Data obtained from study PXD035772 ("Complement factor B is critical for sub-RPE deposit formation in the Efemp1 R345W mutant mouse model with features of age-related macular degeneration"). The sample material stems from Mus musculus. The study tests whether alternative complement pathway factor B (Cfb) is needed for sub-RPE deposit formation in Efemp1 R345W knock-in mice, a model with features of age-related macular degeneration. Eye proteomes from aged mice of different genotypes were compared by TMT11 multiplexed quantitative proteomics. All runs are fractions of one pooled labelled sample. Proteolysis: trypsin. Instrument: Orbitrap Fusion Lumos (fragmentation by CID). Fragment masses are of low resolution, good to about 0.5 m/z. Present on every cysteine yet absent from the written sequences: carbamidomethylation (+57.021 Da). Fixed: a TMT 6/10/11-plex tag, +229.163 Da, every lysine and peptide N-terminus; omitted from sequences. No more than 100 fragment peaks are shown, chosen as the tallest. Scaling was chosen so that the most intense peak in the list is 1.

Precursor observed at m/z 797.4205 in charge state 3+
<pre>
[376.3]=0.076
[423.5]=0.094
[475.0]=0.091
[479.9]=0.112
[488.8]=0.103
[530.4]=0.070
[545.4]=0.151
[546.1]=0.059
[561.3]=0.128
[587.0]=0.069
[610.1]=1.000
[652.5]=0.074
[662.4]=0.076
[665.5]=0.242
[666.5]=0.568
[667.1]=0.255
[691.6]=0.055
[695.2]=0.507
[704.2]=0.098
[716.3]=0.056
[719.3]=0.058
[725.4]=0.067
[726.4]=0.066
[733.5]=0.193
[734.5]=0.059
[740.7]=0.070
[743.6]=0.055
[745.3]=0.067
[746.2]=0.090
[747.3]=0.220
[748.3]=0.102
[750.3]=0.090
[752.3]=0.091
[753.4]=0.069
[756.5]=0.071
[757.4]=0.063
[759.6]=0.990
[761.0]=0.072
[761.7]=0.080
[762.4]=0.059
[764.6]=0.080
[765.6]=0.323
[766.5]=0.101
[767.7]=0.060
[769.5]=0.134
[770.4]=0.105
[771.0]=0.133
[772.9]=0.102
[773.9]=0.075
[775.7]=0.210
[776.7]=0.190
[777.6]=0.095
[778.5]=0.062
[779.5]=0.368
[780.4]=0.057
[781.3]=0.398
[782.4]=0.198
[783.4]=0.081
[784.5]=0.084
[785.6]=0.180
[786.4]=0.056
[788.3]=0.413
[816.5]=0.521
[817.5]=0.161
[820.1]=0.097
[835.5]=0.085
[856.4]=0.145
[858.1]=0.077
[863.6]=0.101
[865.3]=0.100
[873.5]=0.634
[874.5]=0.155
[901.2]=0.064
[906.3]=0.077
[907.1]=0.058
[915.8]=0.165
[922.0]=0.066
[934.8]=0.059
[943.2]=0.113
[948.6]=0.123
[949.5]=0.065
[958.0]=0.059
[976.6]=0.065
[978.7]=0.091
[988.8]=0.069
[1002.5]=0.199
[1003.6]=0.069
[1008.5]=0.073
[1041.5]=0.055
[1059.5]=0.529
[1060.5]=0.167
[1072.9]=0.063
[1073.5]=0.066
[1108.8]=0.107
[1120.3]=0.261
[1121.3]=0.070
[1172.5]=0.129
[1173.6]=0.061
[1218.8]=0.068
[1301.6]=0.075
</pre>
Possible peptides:
  QGHLPTILELGEGPGTGEEAR, probability 0.99
Modifications: only the fixed ones; Chemical formula: C100[13C]4H169N28[15N]O35; Calculated monoisotopic mass: 2389.2440 Da; Share of listed intensity explained: 52%; Cleavages seen: 14 of 20; Protein: Leucine-rich repeat-containing protein 75A (Lrrc75a, Q7TSF4); Organism: Mus musculus
Ion assignments: 610.1 b9++ | 759.6 b12++ | 873.5 y9 | 666.5 b10++ | 1059.5 y11 | 816.5 y8 | 695.2 b11++ | 788.3 b13++ | 665.5 b4 | 1002.5 y10 | 1060.5 y11 13C | 915.8 b16++ | 817.5 y8 13C | 874.5 y9 13C | 545.4 b8++ | 1172.5 y12 | 561.3 y5 | 1108.8 b20++ | 488.8 b7++ | 863.6 y17++ or b6 | 865.3 b15++ | 835.5 a6 | 764.6 y15++ | 662.4 y6 | 1301.6 y13 | 530.4 y11++ | 988.8 y19++ | 1003.6 y10 13C | 587.0 y12++ | 1218.8 b9 | 976.6 b7 | 1173.6 y12 13C | 719.3 y7